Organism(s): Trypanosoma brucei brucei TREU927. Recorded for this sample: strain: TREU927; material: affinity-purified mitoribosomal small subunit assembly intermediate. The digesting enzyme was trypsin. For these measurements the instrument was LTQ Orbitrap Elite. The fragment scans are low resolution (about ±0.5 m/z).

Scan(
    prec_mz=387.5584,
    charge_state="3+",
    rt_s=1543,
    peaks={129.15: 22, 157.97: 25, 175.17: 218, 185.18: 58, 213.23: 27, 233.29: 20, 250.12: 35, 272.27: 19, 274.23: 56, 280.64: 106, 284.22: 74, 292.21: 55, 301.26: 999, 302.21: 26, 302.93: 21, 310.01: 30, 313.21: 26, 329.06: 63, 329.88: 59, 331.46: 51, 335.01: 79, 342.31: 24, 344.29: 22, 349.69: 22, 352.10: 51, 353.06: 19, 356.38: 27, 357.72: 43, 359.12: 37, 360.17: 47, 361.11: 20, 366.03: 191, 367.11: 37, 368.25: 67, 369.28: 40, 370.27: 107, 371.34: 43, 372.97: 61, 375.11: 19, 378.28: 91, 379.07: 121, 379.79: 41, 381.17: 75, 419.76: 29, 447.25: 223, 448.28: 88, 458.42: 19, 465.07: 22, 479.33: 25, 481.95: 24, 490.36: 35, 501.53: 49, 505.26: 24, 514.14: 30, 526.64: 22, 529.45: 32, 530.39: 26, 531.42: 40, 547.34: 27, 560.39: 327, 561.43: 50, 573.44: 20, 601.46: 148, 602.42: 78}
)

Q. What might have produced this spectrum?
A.
  HLPVLPMTPR (0.95)

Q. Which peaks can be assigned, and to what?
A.
m/z 175.17: y(1)+
m/z 272.27: y(2)+
m/z 280.64: b(5)++
m/z 301.26: y(5)++
m/z 447.25: b(4)+
m/z 448.28: b(4)+ 13C
m/z 560.39: b(5)+
m/z 561.43: b(5)+ 13C
m/z 601.46: y(5)+
m/z 602.42: y(5)+ 13C

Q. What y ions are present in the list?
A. y1, y2 and y5.

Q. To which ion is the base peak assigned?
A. The identity of the m/z 301.26 peak is y(5)++: the last 5 residues (PMTPR), charge 2+.